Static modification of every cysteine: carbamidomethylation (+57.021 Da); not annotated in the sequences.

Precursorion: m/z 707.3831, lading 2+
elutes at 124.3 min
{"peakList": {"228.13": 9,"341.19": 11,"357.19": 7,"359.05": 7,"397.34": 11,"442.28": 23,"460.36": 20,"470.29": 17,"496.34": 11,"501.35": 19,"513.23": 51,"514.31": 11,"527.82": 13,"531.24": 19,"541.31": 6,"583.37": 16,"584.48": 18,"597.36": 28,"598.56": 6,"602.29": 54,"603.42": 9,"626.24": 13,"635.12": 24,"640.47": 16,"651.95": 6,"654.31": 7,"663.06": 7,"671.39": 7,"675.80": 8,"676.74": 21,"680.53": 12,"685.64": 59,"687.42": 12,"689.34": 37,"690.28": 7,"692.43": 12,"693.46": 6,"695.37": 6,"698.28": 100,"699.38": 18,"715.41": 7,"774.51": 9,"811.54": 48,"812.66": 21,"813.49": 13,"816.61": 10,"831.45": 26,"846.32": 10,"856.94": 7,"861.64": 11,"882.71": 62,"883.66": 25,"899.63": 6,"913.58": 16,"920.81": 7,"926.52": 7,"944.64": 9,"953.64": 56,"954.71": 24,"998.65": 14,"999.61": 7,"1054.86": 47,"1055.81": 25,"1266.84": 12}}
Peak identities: 228.13 b2+, 357.19 b3+, 442.28 a4+, 470.29 b4+, 501.35 y5+, 583.37 b5+, 640.47 b6+, 687.42 y7+, 698.28 precursor-H2O++, 774.51 y8+, 831.45 y9+, 913.58 b9+, 926.52 y10-H2O+, 944.64 y10+
Interpretation: (+43.01)-ALELIGSGEPISGK
Confidence: high
Theoretical neutral mass: 1412.7511 Da
Precursor mass error: +0.4 ppm
Explained intensity: 23%
Cleavages seen: 7 of 13
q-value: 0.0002
Protein: Probable enoyl-CoA hydratase (fadB, P94549)
Position in protein: 155-168
Species: Bacillus subtilis
Neutral mass: 1412.752 Da
Stretches of unproven order: A1-L2, G8-E9, P10-K14

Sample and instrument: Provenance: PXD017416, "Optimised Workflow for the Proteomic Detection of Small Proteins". The sample is from Bacillus subtilis subsp. subtilis str. 168. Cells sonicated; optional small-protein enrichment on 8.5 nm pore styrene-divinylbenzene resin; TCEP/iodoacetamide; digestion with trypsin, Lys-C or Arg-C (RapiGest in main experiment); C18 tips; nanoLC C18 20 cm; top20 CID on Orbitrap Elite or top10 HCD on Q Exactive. Sample details: strain: 168 trp+; material: cells; extract: Lys-C digest; method: LTQ Orbitrap Elite, CID. Digestion was done with trypsin. MS/MS fragmentation: CID. Expect fragment mass errors of up to 0.5 m/z.